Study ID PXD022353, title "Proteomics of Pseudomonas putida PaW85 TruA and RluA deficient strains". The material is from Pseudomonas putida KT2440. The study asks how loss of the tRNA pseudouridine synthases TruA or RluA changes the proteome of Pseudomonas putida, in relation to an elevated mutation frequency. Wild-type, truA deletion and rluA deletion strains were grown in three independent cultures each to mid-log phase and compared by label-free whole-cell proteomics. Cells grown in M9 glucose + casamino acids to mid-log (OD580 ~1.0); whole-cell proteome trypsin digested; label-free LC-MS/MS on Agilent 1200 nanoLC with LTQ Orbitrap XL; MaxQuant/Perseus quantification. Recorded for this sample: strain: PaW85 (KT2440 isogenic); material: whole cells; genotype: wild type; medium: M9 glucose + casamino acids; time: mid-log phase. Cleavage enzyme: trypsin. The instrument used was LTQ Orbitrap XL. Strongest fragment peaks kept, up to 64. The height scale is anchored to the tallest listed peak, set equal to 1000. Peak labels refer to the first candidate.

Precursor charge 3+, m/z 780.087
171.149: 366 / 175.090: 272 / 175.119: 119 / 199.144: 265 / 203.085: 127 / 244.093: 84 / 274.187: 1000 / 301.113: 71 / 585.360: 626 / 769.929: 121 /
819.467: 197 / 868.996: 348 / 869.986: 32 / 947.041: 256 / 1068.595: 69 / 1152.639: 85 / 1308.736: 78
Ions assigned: 585.36 y5, 171.15 VV-CO internal, 869.00 y15(2+), 175.09 a2, 199.14 VV internal, 947.04 y17(2+), 819.47 y14(2+), 203.09 b2, 769.93 y13(2+), 244.09 DQ internal, 301.11 DQG internal, 1068.60 y19(2+)
Shortlist: {"AMDQGVVVINIDNRLDPDLLK": "highly likely, 90%"}
Calculated monoisotopic mass: 2337.2362 Da
Matched intensity: 68%
Backbone bonds with an ion: 6 of 20
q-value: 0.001
From protein: Ribose ABC transporter, periplasmic ribose-binding subunit (rbsB, Q88K38)
Protein positions: 113-133
Taxon: Pseudomonas putida